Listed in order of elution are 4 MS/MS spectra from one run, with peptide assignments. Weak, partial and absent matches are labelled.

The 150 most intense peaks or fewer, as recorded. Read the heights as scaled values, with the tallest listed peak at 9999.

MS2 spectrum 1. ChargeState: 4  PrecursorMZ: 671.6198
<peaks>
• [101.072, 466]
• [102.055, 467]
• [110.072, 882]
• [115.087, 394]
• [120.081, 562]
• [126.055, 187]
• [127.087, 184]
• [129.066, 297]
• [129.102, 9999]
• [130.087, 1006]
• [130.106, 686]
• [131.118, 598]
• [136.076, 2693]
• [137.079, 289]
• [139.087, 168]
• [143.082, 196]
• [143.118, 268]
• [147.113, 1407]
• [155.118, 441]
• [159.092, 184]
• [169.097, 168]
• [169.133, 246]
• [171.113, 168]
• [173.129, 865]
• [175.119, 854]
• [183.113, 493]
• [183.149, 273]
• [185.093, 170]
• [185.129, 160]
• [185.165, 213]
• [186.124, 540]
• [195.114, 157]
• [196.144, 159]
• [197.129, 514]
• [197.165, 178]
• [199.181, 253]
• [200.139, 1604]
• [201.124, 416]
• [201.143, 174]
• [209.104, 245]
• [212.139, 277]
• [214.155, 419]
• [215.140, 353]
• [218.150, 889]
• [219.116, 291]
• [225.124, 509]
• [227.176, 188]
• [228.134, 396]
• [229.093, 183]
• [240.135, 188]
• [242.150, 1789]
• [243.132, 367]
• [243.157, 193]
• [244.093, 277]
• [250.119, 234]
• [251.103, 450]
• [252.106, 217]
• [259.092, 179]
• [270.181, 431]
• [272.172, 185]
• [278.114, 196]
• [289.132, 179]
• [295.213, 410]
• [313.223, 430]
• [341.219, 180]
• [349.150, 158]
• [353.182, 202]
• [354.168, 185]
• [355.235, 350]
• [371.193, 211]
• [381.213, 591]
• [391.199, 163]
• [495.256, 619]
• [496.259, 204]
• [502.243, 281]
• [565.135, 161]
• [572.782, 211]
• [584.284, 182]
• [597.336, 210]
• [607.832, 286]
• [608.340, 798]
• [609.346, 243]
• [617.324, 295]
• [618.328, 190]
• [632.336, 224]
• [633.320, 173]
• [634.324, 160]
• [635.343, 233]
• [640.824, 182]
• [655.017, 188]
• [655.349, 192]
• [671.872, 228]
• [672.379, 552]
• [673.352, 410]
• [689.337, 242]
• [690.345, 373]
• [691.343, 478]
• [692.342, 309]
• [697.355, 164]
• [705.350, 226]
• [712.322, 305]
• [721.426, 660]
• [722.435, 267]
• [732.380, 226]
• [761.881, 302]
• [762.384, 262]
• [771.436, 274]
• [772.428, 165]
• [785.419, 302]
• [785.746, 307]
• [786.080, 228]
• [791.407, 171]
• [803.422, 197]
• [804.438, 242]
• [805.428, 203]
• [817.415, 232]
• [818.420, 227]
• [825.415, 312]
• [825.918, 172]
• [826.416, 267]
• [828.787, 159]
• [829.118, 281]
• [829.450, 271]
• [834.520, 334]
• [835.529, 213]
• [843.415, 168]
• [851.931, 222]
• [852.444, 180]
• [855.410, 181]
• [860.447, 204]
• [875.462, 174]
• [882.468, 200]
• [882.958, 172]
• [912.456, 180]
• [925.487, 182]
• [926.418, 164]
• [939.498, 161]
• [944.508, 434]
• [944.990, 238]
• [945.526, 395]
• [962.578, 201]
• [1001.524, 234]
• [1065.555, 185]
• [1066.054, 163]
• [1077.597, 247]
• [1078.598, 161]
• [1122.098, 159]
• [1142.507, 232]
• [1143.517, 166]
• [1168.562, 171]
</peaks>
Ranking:
1. AKLQIELGKC(cam)KAEHDQLLLNYAK (99%)
Taxon: Homo sapiens
Matched peaks: 101.072 (Imm-Q) | 102.055 (Imm-E) | 110.072 (Imm-H) | 129.102 (y1-H2O) | 130.087 (y1-NH3) | 130.106 (y1-H2O iso1) | 136.076 (Imm-Y) | 137.079 (Imm-Y iso1) | 147.113 (y1) | 183.113 (b2-NH3) | 200.139 (b2) | 201.124 (y2-NH3) | 201.143 (b2 iso1) | 212.139 (b4-H2O²⁺) | 218.150 (y2) | 295.213 (b3-H2O) | 313.223 (b3) | 341.219 (int LLN) | 349.150 (int NYA) | 353.182 (int QIE-H2O) | 355.235 (int LQI) | 371.193 (int QIE) | 381.213 (y3) | 391.199 (int LNY) | 495.256 (y4) | 496.259 (y4 iso1) | 607.832 (y10²⁺) | 608.340 (y5) | 609.346 (y5 iso1) | 617.324 (b16³⁺) | 655.017 (b17³⁺) | 655.349 (b17³⁺ iso1) | 721.426 (y6) | 722.435 (y6 iso1) | 828.787 (y21³⁺) | 829.118 (y21³⁺ iso1) | 829.450 (y21³⁺ iso2) | 834.520 (y7) | 835.529 (y7 iso1) | 843.415 (y14-NH3²⁺) | 851.931 (y14²⁺) | 852.444 (b15-H2O²⁺) | 925.487 (b16²⁺) | 962.578 (y8) | 1065.555 (y18²⁺) | 1066.054 (y18²⁺ iso1) | 1077.597 (y9) | 1078.598 (y9 iso1) | 1122.098 (y19²⁺)

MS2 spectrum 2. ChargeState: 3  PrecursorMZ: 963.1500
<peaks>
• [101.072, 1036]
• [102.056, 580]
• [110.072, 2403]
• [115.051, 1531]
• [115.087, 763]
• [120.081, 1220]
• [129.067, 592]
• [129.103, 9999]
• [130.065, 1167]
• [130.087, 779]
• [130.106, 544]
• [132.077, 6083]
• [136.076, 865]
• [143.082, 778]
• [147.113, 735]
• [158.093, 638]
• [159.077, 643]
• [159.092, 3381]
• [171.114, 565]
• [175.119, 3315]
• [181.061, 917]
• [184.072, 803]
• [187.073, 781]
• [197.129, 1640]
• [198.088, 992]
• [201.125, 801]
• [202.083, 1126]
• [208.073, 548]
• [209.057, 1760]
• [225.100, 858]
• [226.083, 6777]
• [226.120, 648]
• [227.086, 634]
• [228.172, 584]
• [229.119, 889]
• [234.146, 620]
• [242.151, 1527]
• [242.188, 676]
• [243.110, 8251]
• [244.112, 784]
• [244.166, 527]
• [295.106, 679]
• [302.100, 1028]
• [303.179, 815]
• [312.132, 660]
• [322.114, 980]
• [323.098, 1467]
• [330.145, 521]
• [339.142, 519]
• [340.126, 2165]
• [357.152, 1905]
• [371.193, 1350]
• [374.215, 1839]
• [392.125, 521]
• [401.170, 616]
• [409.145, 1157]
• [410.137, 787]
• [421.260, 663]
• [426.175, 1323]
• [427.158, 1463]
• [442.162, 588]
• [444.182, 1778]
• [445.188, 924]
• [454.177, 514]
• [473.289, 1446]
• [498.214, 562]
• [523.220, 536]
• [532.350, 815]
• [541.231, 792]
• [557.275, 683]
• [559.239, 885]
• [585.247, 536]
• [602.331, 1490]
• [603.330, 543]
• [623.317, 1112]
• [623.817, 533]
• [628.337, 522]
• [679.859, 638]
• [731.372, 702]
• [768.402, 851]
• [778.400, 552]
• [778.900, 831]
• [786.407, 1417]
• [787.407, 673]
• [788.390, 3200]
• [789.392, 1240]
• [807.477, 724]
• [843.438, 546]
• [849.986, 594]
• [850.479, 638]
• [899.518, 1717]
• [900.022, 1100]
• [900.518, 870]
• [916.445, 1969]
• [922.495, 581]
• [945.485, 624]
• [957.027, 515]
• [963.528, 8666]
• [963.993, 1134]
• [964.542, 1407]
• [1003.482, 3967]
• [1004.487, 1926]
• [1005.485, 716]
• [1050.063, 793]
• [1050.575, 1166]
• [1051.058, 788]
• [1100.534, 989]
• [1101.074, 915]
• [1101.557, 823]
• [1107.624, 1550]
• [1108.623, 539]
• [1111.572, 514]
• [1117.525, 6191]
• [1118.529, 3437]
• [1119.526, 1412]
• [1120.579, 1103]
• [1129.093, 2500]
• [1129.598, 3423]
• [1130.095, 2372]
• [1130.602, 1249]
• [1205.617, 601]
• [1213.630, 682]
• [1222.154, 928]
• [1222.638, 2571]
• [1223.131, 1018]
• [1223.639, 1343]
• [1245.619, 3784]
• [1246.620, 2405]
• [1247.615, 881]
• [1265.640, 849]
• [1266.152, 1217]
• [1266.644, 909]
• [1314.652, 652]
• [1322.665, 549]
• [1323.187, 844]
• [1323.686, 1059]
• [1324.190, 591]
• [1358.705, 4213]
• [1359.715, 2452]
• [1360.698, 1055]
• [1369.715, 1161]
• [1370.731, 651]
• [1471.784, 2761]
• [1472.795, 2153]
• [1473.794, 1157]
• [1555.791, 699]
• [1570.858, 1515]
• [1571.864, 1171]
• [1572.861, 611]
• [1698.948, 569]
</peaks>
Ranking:
1. NQNSWGTGEDVKVILKNSQGEEVAQR at M+1 (90%)
Taxon: Homo sapiens
Matched peaks: 101.072 (Imm-Q) | 102.056 (Imm-E) | 158.093 (y1-NH3) | 159.077 (int GT) | 159.092 (Imm-W) | 171.114 (int VA) | 175.119 (y1) | 184.072 (int NS-H2O) | 187.073 (int GE) | 201.125 (int EV-CO) | 202.083 (int NS) | 225.100 (b2-H2O) | 226.083 (b2-NH3) | 227.086 (b2-NH3 iso1) | 228.172 (int VK) | 229.119 (int EV) | 242.188 (int LK) | 243.110 (b2) | 244.112 (b2 iso1) | 302.100 (int GED) | 303.179 (y2) | 339.142 (b3-H2O) | 340.126 (b3-NH3) | 357.152 (b3) | 374.215 (y3) | 401.170 (int GEDV) | 426.175 (b4-H2O) | 427.158 (b4-NH3) | 444.182 (b4) | 445.188 (int NSWG) | 473.289 (y4) | 602.331 (y5) | 603.330 (y5 iso1) | 623.317 (y11²⁺) | 623.817 (y11²⁺ iso1) | 679.859 (y12²⁺) | 731.372 (y6) | 788.390 (y7) | 789.392 (y7 iso1) | 849.986 (y15²⁺) | 899.518 (y16²⁺) | 900.022 (y16²⁺ iso1) | 900.518 (y16²⁺ iso2) | 916.445 (y8) | 957.027 (y17²⁺) | 1003.482 (y9) | 1004.487 (y9 iso1) | 1005.485 (y9 iso2) | 1050.063 (y19²⁺) | 1117.525 (y10) | 1118.529 (y10 iso1) | 1119.526 (y10 iso2) | 1120.579 (y21-NH3²⁺) | 1129.093 (y21²⁺) | 1129.598 (y21²⁺ iso1) | 1130.095 (y21²⁺ iso2) | 1130.602 (y21²⁺ iso3) | 1213.630 (y22-NH3²⁺) | 1222.154 (y22²⁺) | 1245.619 (y11) | 1246.620 (y11 iso1) | 1247.615 (y11 iso2) | 1265.640 (y23²⁺) | 1266.152 (y23²⁺ iso1) | 1266.644 (y23²⁺ iso2) | 1322.665 (y24²⁺) | 1358.705 (y12) | 1359.715 (y12 iso1) | 1471.784 (y13) | 1472.795 (y13 iso1) | 1473.794 (y13 iso2) | 1570.858 (y14) | 1571.864 (y14 iso1) | 1572.861 (y14 iso2) | 1698.948 (y15)

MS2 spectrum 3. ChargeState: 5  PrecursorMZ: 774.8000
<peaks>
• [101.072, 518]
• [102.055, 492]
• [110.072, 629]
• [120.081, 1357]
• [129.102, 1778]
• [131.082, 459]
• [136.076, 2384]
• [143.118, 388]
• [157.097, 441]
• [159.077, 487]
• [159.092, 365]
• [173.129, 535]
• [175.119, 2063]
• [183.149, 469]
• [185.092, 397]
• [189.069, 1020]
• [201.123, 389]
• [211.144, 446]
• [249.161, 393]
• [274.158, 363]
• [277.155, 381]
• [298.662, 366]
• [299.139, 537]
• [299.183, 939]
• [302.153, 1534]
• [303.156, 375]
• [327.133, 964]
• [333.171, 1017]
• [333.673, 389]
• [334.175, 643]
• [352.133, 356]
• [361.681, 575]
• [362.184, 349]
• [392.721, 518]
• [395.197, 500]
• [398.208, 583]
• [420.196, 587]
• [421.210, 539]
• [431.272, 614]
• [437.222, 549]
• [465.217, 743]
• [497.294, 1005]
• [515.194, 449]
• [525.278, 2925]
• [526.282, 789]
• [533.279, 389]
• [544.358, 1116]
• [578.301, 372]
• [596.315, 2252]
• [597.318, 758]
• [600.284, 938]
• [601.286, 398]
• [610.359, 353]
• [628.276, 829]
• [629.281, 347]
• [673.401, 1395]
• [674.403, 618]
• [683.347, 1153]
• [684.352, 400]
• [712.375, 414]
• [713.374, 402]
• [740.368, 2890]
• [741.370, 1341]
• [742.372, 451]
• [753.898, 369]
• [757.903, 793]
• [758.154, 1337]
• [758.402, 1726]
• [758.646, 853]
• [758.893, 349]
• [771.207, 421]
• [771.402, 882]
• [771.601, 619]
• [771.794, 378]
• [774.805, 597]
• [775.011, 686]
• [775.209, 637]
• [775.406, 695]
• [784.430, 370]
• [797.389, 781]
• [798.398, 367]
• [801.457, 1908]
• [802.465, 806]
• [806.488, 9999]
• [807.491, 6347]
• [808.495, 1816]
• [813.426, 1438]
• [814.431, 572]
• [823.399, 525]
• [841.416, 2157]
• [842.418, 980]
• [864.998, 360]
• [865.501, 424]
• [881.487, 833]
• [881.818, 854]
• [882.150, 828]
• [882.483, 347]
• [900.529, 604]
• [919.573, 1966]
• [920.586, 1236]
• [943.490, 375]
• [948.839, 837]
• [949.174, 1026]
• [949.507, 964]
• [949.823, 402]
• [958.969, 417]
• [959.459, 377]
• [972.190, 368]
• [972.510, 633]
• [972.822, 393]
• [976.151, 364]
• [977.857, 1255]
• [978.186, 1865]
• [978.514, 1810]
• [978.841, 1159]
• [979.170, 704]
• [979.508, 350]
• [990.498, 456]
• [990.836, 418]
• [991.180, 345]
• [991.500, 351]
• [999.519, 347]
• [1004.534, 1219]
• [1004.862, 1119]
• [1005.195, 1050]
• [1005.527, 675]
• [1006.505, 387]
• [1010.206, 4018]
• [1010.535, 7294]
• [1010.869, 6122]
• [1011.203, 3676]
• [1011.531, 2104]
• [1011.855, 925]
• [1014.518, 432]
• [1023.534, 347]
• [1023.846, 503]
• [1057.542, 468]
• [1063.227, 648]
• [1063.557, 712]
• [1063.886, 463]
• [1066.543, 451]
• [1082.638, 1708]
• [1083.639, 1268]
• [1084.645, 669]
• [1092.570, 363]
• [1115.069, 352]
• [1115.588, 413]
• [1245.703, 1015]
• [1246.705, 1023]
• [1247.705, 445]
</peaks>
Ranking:
1. RAAPEASGTPSSDAVSRLEEEMRKLQ(deam)ATVQELQKR (70%)
2. RAAPEASGTPSSDAVSRLEEEMRKLQATVQELQKR at M+1 (15%)
Deamidation and a 13C precursor both add about 1 Da.
Taxon: Homo sapiens
Matched peaks, assuming the first: 101.072 (Imm-Q) | 102.055 (Imm-E) | 175.119 (y1) | 298.662 (b6²⁺) | 299.183 (b3) | 333.171 (b7-H2O²⁺) | 333.673 (b7-H2O²⁺ iso1) | 361.681 (b8-H2O²⁺) | 362.184 (b8-H2O²⁺ iso1) | 392.721 (y6-NH3²⁺) | 421.210 (b9²⁺) | 431.272 (y3) | 525.278 (b5) | 526.282 (b5 iso1) | 544.358 (y4) | 578.301 (b6-H2O) | 596.315 (b6) | 597.318 (b6 iso1) | 673.401 (y5) | 674.403 (y5 iso1) | 683.347 (b7) | 684.352 (b7 iso1) | 712.375 (a8) | 740.368 (b8) | 741.370 (b8 iso1) | 742.372 (b8 iso2) | 771.207 (parent-H2O⁵⁺) | 771.402 (parent-NH3⁵⁺) | 771.601 (parent-NH3⁵⁺ iso1) | 774.805 (parent⁵⁺) | 775.011 (parent⁵⁺ iso1) | 775.209 (parent⁵⁺ iso2) | 775.406 (parent⁵⁺ iso3) | 784.430 (y6-NH3) | 801.457 (y6) | 802.465 (y6 iso1) | 813.426 (a9) | 814.431 (a9 iso1) | 823.399 (b9-H2O) | 841.416 (b9) | 842.418 (b9 iso1) | 865.501 (y14²⁺) | 900.529 (y7) | 1023.846 (b29³⁺) | 1063.227 (y28³⁺) | 1063.557 (y28³⁺ iso1) | 1063.886 (y28³⁺ iso2) | 1066.543 (b30³⁺) | 1115.588 (y18²⁺)

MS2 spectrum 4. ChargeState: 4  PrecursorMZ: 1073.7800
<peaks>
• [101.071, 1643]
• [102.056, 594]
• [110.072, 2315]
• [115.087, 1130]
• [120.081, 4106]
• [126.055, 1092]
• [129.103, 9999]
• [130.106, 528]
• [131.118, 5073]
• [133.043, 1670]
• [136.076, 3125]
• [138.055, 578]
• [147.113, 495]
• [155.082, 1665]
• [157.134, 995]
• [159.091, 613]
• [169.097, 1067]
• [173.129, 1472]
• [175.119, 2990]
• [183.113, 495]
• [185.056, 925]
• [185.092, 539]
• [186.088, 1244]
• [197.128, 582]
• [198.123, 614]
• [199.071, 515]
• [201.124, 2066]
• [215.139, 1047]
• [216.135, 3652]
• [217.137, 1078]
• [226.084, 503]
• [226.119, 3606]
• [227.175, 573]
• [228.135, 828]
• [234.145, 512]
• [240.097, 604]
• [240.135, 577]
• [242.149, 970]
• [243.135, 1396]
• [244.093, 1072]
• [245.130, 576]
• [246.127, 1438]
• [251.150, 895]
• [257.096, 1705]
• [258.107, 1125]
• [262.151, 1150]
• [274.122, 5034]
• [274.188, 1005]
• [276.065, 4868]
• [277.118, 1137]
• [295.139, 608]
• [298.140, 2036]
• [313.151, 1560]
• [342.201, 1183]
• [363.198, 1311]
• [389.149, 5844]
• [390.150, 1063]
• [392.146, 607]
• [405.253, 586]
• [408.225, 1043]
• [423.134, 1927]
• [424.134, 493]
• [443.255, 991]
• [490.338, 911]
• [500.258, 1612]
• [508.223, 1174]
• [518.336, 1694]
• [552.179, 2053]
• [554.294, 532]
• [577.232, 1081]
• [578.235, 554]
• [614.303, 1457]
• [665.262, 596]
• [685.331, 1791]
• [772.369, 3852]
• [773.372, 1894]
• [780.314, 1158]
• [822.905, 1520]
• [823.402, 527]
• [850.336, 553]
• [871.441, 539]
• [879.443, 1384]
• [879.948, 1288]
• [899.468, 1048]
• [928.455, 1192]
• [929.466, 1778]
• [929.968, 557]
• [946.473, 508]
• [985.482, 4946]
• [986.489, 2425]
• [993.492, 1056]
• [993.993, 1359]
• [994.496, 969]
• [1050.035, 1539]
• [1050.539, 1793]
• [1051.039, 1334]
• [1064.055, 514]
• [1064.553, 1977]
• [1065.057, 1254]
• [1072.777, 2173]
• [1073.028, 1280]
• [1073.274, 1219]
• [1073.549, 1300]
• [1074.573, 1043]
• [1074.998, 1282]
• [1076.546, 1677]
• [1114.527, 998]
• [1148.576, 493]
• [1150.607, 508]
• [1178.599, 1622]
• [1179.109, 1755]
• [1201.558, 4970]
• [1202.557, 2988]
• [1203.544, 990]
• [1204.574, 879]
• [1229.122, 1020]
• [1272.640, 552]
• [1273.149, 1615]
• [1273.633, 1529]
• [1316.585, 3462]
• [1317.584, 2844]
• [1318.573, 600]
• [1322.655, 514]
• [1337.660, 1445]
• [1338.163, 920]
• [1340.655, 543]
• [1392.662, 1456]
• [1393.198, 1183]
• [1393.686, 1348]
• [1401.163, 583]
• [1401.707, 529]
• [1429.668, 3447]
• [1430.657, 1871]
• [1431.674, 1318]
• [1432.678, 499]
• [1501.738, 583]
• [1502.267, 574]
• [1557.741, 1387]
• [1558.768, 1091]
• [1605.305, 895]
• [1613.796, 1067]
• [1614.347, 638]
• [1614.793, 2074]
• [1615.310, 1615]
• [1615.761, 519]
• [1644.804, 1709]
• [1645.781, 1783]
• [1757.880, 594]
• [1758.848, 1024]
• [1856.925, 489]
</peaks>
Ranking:
1. IC(cam)DFENASKPQSIQESTGSIIEVLSKIDSEGGVSANHTSR at M+1 (85%)
Taxon: Homo sapiens
Matched peaks: 101.071 (Imm-Q) | 102.056 (Imm-E) | 110.072 (Imm-H) | 120.081 (Imm-F) | 133.043 (Imm-C(cam)) | 175.119 (y1) | 226.084 (int EGG-H2O) | 244.093 (int EGG) | 246.127 (a2) | 262.151 (y2) | 274.122 (b2) | 295.139 (int PQS-H2O) | 313.151 (int PQS) | 342.201 (int IEV) | 363.198 (y3) | 389.149 (b3) | 390.150 (b3 iso1) | 392.146 (int DFE) | 423.134 (int C(cam)DF) | 424.134 (int C(cam)DF iso1) | 500.258 (y4) | 552.179 (int C(cam)DFE) | 554.294 (int PQSIQ) | 614.303 (y5) | 665.262 (b5) | 685.331 (y6) | 772.369 (y7) | 773.372 (y7 iso1) | 822.905 (y16²⁺) | 823.402 (y16²⁺ iso1) | 850.336 (b7) | 871.441 (y8) | 879.443 (y17²⁺) | 879.948 (y17²⁺ iso1) | 928.455 (y9) | 929.466 (y9 iso1) | 985.482 (y10) | 986.489 (y10 iso1) | 993.492 (y19²⁺) | 993.993 (y19²⁺ iso1) | 994.496 (y19²⁺ iso2) | 1050.035 (y20²⁺) | 1050.539 (y20²⁺ iso1) | 1051.039 (y20²⁺ iso2) | 1114.527 (y11) | 1178.599 (y23²⁺) | 1179.109 (y23²⁺ iso1) | 1201.558 (y12) | 1202.557 (y12 iso1) | 1229.122 (y24²⁺) | 1272.640 (y25²⁺) | 1273.149 (y25²⁺ iso1) | 1316.585 (y13) | 1317.584 (y13 iso1) | 1429.668 (y14) | 1605.305 (y31-NH3²⁺) | 1613.796 (y31²⁺) | 1644.804 (y16) | 1757.880 (y17) | 1856.925 (y18)

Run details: Species sampled: Homo sapiens. Sample details: material: peripheral blood mononuclear cells; treatment: inflammatory stimulation plus dexamethasone; extract: nuclear proteins; method: Q Exactive LC-MS/MS. Protein cleavage by trypsin. The peptide ions were fragmented by HCD.